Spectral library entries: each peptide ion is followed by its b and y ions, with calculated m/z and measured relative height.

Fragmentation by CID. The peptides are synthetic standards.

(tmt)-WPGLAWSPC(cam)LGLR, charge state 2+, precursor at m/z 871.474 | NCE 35
mz=345.224 int=0.01 <y_3>
mz=416.250 int=0.33 <b_1>
mz=513.302 int=0.01 <b_2>
mz=570.324 int=0.04 <b_3>
mz=663.853 int=0.04 <y_12(2+)>
mz=683.408 int=0.08 <b_4>
mz=715.392 int=0.10 <y_6>
mz=754.445 int=0.10 <b_5>
mz=802.424 int=0.12 <y_7>
mz=940.524 int=0.06 <b_6>
mz=988.503 int=0.14 <y_8>
mz=1027.556 int=0.08 <b_7>
mz=1059.540 int=0.13 <y_9>
mz=1172.625 int=0.02 <y_10>
mz=1229.646 int=0.04 <y_11>
mz=1284.640 int=0.01 <b_9>
mz=1326.699 int=1.00 <y_12>
mz=1397.724 int=0.01 <b_10>
mz=1454.745 int=0.01 <b_11>
mz=1567.829 int=0.02 <b_12>

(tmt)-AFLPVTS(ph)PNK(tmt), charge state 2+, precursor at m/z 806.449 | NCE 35
mz=301.207 int=0.01 <b_1>
mz=376.276 int=0.02 <y_1>
mz=448.276 int=0.03 <b_2>
mz=561.360 int=0.09 <b_3>
mz=587.371 int=0.12 <y_3>
mz=757.481 int=1.00 <b_5>
mz=954.486 int=0.02 <y_6>
mz=1051.539 int=0.04 <y_7>

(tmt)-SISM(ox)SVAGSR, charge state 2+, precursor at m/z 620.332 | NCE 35
mz=175.119 int=0.10 <y_1>
mz=245.143 int=0.23 <y_5(2+)>
mz=262.151 int=0.05 <y_2>
mz=288.659 int=0.04 <y_6(2+)>
mz=317.202 int=0.80 <b_1>
mz=319.172 int=0.16 <y_3>
mz=390.210 int=0.36 <y_4>
mz=430.286 int=0.81 <b_2>
mz=462.234 int=0.05 <y_9(2+)>
mz=489.278 int=0.54 <y_5>
mz=517.318 int=0.44 <b_3>
mz=576.310 int=0.53 <y_6>
mz=664.354 int=0.20 <b_4>
mz=723.345 int=0.11 <y_7>
mz=751.386 int=0.33 <b_5>
mz=810.377 int=0.82 <y_8>
mz=850.454 int=0.99 <b_6>
mz=921.491 int=1.00 <b_7>
mz=923.461 int=0.56 <y_9>
mz=978.513 int=0.31 <b_8>
mz=1065.545 int=0.47 <b_9>

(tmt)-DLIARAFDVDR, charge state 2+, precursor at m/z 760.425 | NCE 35
mz=345.197 int=0.07 <b_1>
mz=389.214 int=0.59 <y_3>
mz=458.281 int=0.02 <b_2>
mz=504.241 int=0.03 <y_4>
mz=566.322 int=0.08 <b_8(2+)>
mz=571.365 int=0.03 <b_3>
mz=588.330 int=0.84 <y_10(2+)>
mz=615.856 int=0.02 <b_9(2+)>
mz=642.402 int=0.02 <b_4>
mz=651.310 int=0.01 <y_5>
mz=673.369 int=0.42 <b_10(2+)>
mz=722.347 int=0.05 <y_6>
mz=798.503 int=0.03 <b_5>
mz=1016.609 int=0.02 <b_7>
mz=1062.569 int=0.01 <y_9>
mz=1131.636 int=1.00 <b_8>
mz=1175.653 int=0.03 <y_10>
mz=1230.704 int=0.02 <b_9>
mz=1345.731 int=0.59 <b_10>

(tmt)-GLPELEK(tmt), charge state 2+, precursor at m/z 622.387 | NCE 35
mz=287.192 int=0.28 <b_1>
mz=376.276 int=0.24 <y_1>
mz=400.276 int=0.52 <b_2>
mz=422.753 int=0.01 <y_5(2+)>
mz=497.328 int=0.01 <b_3>
mz=505.318 int=0.08 <y_2>
mz=618.402 int=0.03 <y_3>
mz=626.371 int=0.03 <b_4>
mz=739.455 int=0.06 <b_5>
mz=747.445 int=0.03 <y_4>
mz=844.498 int=1.00 <y_5>
mz=868.498 int=0.15 <b_6>
mz=957.582 int=0.05 <y_6>

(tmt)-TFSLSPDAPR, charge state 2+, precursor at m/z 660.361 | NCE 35
mz=272.172 int=0.04 <y_2>
mz=331.218 int=0.07 <b_1>
mz=343.209 int=0.72 <y_3>
mz=478.286 int=0.05 <b_2>
mz=555.289 int=0.05 <y_5>
mz=565.318 int=0.06 <b_3>
mz=642.321 int=0.08 <y_6>
mz=678.402 int=0.09 <b_4>
mz=755.405 int=0.03 <y_7>
mz=765.434 int=0.17 <b_5>
mz=842.437 int=0.06 <y_8>
mz=977.514 int=1.00 <b_7>
mz=989.505 int=0.11 <y_9>
mz=1048.551 int=0.12 <b_8>
mz=1145.604 int=0.01 <b_9>

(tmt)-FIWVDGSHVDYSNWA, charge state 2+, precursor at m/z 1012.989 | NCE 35
mz=377.239 int=0.06 <b_1>
mz=490.323 int=0.12 <b_2>
mz=496.217 int=0.03 <y_8(2+)>
mz=568.244 int=0.01 <y_10(2+)>
mz=586.309 int=0.20 <b_8(2+)>
mz=635.843 int=0.22 <b_9(2+)>
mz=640.273 int=0.02 <y_5>
mz=675.291 int=0.02 <y_12(2+)>
mz=676.402 int=0.14 <b_3>
mz=693.356 int=0.48 <b_10(2+)>
mz=755.299 int=0.02 <y_6>
mz=774.888 int=0.29 <b_11(2+)>
mz=775.470 int=0.35 <b_4>
mz=818.404 int=0.12 <b_12(2+)>
mz=854.368 int=0.03 <y_7>
mz=875.425 int=1.00 <b_13(2+)>
mz=890.497 int=0.73 <b_5>
mz=947.519 int=0.09 <b_6>
mz=968.465 int=0.58 <b_14(2+)>
mz=991.427 int=0.09 <y_8>
mz=1034.551 int=0.21 <b_7>
mz=1078.459 int=0.02 <y_9>
mz=1135.480 int=0.17 <y_10>
mz=1171.610 int=0.22 <b_8>
mz=1250.507 int=0.06 <y_11>
mz=1270.678 int=0.30 <b_9>
mz=1349.576 int=0.03 <y_12>
mz=1385.705 int=0.18 <b_10>
mz=1535.655 int=0.05 <y_13>
mz=1548.768 int=0.06 <b_11>
mz=1635.800 int=0.02 <b_12>
mz=1648.739 int=0.02 <y_14>

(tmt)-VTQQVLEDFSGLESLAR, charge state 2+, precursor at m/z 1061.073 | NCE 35
mz=329.239 int=0.07 <b_1>
mz=359.240 int=0.01 <y_3>
mz=430.286 int=0.06 <b_2>
mz=446.272 int=0.14 <y_4>
mz=558.345 int=0.13 <b_3>
mz=575.315 int=0.09 <y_5>
mz=686.403 int=0.34 <b_4>
mz=688.399 int=0.03 <y_6>
mz=745.420 int=0.09 <y_7>
mz=785.472 int=0.35 <b_5>
mz=832.452 int=0.12 <y_8>
mz=898.556 int=0.24 <b_6>
mz=979.521 int=1.00 <y_9>
mz=1027.599 int=0.25 <b_7>
mz=1094.548 int=0.25 <y_10>
mz=1142.625 int=0.65 <b_8>
mz=1223.590 int=0.21 <y_11>
mz=1289.694 int=0.09 <b_9>
mz=1336.674 int=0.34 <y_12>
mz=1376.726 int=0.06 <b_10>
mz=1433.747 int=0.03 <b_11>
mz=1435.743 int=0.19 <y_13>
mz=1546.831 int=0.10 <b_12>
mz=1563.801 int=0.07 <y_14>
mz=1675.874 int=0.11 <b_13>
mz=1691.860 int=0.04 <y_15>
mz=1762.906 int=0.01 <b_14>
mz=1792.908 int=0.21 <y_16>
mz=1875.990 int=0.01 <b_15>
mz=1947.027 int=0.04 <b_16>

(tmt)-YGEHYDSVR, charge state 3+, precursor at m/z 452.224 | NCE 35
mz=175.119 int=0.09 <y_1>
mz=274.187 int=0.02 <y_2>
mz=320.158 int=0.03 <y_5(2+)>
mz=358.682 int=1.00 <b_4(2+)>
mz=361.219 int=0.28 <y_3>
mz=388.688 int=0.33 <y_6(2+)>
mz=393.234 int=0.03 <b_1>
mz=440.214 int=0.24 <b_5(2+)>
mz=476.246 int=0.72 <y_4>
mz=481.720 int=0.02 <y_8(2+)>
mz=497.727 int=0.37 <b_6(2+)>
mz=541.243 int=0.10 <b_7(2+)>
mz=579.298 int=0.86 <b_3>
mz=590.777 int=0.04 <b_8(2+)>
mz=639.310 int=0.91 <y_5>
mz=716.357 int=0.22 <b_4>
mz=776.369 int=0.02 <y_6>

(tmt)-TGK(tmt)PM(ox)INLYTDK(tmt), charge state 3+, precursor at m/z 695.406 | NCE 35
mz=331.218 int=0.02 <b_1>
mz=373.252 int=0.08 <b_3(2+)>
mz=376.276 int=0.68 <y_1>
mz=378.210 int=0.02 <y_4(2+)>
mz=421.779 int=0.05 <b_4(2+)>
mz=491.303 int=0.22 <y_2>
mz=495.296 int=0.32 <b_5(2+)>
mz=548.316 int=0.02 <y_7(2+)>
mz=551.838 int=0.26 <b_6(2+)>
mz=592.350 int=0.71 <y_3>
mz=608.860 int=0.51 <b_7(2+)>
mz=621.834 int=0.02 <y_8(2+)>
mz=665.402 int=1.00 <b_8(2+)>
mz=670.360 int=0.07 <y_9(2+)>
mz=745.497 int=0.05 <b_3>
mz=746.934 int=0.49 <b_9(2+)>
mz=755.414 int=0.85 <y_4>
mz=797.457 int=0.15 <b_10(2+)>
mz=854.971 int=0.65 <b_11(2+)>
mz=868.498 int=0.28 <y_5>
mz=877.500 int=0.02 <y_11(2+)>
mz=982.541 int=0.24 <y_6>
mz=989.585 int=0.03 <b_5>
mz=1095.625 int=0.06 <y_7>
mz=1102.669 int=0.02 <b_6>
mz=1216.712 int=0.01 <b_7>

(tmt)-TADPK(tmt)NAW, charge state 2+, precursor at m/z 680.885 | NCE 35
mz=331.218 int=0.03 <b_1>
mz=402.255 int=0.03 <b_2>
mz=486.300 int=0.02 <b_5(2+)>
mz=517.282 int=0.97 <b_3>
mz=543.321 int=0.08 <b_6(2+)>
mz=578.840 int=0.19 <b_7(2+)>
mz=844.488 int=1.00 <y_5>
mz=959.515 int=0.03 <y_6>
mz=1030.552 int=0.03 <y_7>

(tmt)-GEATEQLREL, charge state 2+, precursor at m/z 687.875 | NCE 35
mz=287.192 int=0.09 <b_1>
mz=416.234 int=0.32 <b_2>
mz=417.246 int=0.11 <y_3>
mz=480.261 int=0.02 <y_8(2+)>
mz=487.271 int=0.19 <b_3>
mz=530.330 int=0.06 <y_4>
mz=544.783 int=0.12 <y_9(2+)>
mz=557.806 int=1.00 <b_8(2+)>
mz=588.319 int=0.29 <b_4>
mz=622.328 int=0.57 <b_9(2+)>
mz=658.388 int=0.49 <y_5>
mz=717.362 int=0.55 <b_5>
mz=787.431 int=0.08 <y_6>
mz=845.420 int=0.62 <b_6>
mz=888.479 int=0.13 <y_7>
mz=958.504 int=0.27 <b_7>
mz=959.516 int=0.42 <y_8>
mz=1088.558 int=0.07 <y_9>